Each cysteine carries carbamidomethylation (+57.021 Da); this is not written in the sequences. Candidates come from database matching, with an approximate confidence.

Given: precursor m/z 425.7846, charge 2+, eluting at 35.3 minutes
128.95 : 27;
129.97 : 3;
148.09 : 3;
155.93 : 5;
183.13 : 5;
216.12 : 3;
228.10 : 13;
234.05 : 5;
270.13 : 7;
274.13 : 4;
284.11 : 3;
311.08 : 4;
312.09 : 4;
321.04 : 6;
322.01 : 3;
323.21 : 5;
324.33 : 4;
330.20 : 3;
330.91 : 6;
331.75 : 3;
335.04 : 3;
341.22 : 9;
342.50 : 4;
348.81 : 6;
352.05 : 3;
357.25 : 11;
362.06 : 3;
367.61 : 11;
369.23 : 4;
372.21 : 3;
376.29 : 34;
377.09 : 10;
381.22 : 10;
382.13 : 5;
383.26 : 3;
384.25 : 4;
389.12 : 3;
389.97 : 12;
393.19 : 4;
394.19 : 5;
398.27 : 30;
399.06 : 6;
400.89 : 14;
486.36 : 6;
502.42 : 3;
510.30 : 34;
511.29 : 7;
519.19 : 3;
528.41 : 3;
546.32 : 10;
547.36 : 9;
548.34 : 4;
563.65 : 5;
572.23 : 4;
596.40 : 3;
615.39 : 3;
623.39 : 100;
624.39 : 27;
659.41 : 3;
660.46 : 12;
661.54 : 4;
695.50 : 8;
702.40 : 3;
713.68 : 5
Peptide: VKLVRVH
Estimated probability: 0.99
Formula: C39H71N13O8; Matched intensity: 44%; Cleavages seen: 5 of 6; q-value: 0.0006; Source protein: FK506-binding protein 39 kDa (fkbp39, O74191)
What each peak is: 228.10 [b2], 323.21 [b3-18], 341.22 [b3], 376.29 [y6(2+)], 393.19 [y3-18], 394.19 [y3-17], 510.30 [y4], 511.29 [y4+i], 596.40 [b5], 623.39 [y5], 624.39 [y5+i], 695.50 [b6]

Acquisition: Taxonomy: Schizosaccharomyces pombe OY26. Conditions of this sample: strain: oy26; material: whole cell lysate; extract: in-gel digest with GluC. Proteolysis: Glu-C. The mass spectrometer used was LTQ Orbitrap Elite, with CID as the fragmentation method. Fragment tolerance: 0.5 m/z.